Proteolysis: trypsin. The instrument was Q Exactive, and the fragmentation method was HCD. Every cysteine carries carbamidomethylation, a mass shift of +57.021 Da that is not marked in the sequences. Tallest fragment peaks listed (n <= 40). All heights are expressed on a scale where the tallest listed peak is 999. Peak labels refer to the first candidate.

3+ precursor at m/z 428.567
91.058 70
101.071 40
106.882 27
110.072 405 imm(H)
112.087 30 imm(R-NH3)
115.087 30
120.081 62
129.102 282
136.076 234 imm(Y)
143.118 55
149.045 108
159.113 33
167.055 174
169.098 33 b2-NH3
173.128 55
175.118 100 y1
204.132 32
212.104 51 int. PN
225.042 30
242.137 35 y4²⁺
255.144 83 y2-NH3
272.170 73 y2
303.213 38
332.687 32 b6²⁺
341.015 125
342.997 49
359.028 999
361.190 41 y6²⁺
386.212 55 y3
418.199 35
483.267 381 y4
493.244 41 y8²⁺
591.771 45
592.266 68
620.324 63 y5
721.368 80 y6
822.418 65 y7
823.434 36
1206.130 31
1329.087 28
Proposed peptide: KGLYTTHPNPR
Match confidence: 99%
Modified residues: none | Chemical formula: C57H90N18O16 | Cleavages seen: 8 of 10 | Neutral mass: 1282.679 Da | Order not shown by the fragments: K1-L3